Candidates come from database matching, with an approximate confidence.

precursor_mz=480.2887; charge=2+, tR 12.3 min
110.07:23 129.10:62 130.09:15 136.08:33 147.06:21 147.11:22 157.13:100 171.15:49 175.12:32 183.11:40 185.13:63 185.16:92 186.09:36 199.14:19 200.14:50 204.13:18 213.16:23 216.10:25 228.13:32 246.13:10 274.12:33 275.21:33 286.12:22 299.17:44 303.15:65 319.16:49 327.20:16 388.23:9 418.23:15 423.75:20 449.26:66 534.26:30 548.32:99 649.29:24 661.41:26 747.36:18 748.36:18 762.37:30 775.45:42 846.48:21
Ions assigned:
* 147.11 = y1
* 275.21 = y2
* 449.26 = y3
* 548.32 = y4
* 661.41 = y5
* 775.45 = y6
* 388.23 = y6++
* 846.48 = y7
* 423.75 = y7++
* 185.13 = b2
* 299.17 = b3
* 129.10 = y1-H2O
* 130.09 = y1-NH3
* 157.13 = a2
* 327.20 = internal-NIV
Proposed sequence: LANIVC(+71.04)KK
Reliability: very likely
Next best: nothing close
Molecular formula: C42H78N12O11S
Bonds covered: 7 of 7
Order taken from the database: none

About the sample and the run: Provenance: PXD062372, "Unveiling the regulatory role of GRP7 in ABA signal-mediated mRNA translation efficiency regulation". The sample originates from Arabidopsis thaliana. The sample: material: seedlings, 3 days old; strain: Col-0; genotype: pACTIN2::FLAG-eL18y transgenic; extract: anti-FLAG immunoprecipitate; method: in-gel digest, nanoLC-MS/MS Q Exactive. Enzymatic digestion was performed using trypsin. Note that fragmentation was by HCD.